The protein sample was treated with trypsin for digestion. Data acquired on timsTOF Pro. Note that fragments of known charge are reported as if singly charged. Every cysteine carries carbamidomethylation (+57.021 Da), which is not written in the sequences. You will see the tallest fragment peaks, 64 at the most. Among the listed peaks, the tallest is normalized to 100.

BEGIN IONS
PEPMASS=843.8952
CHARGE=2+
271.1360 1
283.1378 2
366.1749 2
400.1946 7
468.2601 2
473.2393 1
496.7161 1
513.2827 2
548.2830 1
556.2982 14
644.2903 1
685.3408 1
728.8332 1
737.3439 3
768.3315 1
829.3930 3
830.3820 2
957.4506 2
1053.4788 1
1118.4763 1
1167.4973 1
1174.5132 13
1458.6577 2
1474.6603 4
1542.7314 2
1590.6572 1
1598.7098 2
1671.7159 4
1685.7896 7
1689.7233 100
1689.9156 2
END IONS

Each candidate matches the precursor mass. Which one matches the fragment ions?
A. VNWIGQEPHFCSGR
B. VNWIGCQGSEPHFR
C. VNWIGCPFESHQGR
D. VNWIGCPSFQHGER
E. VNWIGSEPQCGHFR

Best fit: B

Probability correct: 0.99
Peak annotations: 556.2982 [y4], 685.3408 [y5], 829.3930 [y7], 957.4506 [y8], 1174.5132 [y10], 644.2903 [y11^2+], 737.3439 [y12^2+], 400.1946 [b3], 513.2827 [b4], 728.8332 [y12-17^2+]